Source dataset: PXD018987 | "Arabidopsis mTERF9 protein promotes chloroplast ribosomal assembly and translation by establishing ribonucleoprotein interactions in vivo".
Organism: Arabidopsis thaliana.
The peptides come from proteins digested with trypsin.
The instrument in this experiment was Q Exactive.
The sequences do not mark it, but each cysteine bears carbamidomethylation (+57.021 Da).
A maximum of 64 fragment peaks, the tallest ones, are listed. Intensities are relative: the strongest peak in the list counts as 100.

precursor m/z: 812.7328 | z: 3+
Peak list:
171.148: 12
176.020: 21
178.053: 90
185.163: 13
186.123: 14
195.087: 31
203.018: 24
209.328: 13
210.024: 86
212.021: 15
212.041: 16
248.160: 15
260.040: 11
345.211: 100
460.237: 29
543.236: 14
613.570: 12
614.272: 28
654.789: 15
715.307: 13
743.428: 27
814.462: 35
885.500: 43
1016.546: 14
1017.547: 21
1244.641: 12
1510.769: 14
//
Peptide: HGYNAATGKYEDLMAAGIIDPTK (99%)
Modified residues: none
Elemental formula: C107H166N28O35S
Calculated monoisotopic mass: 2435.1791 Da
Error: -1.0 ppm
Explained intensity: 51%
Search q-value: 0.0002
Peak assignments: 248.160 -> y2, 345.211 -> y3, 460.237 -> y4, 743.428 -> y7, 814.462 -> y8, 885.500 -> y9, 1016.546 -> y10, 1244.641 -> y12, 195.087 -> b2, 543.236 -> b5, 614.272 -> b6, 715.307 -> b7, 186.123 -> internal GK